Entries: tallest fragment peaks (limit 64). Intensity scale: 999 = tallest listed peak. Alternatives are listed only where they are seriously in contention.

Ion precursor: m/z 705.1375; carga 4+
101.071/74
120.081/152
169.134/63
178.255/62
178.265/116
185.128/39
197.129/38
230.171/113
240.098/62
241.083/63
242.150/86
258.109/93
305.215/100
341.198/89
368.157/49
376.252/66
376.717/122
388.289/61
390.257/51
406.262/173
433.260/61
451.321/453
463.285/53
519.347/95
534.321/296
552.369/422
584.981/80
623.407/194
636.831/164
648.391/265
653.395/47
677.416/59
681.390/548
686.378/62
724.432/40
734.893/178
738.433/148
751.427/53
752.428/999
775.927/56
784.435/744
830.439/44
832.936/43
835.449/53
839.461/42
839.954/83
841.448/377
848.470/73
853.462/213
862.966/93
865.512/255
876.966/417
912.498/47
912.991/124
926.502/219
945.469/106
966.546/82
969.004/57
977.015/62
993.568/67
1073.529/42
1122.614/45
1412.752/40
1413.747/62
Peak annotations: nothing assigned
Proposed peptide: no confident match

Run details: Source organism: Mus musculus. Digestion of the proteins employed trypsin. Acquired on Orbitrap Fusion Lumos with HCD.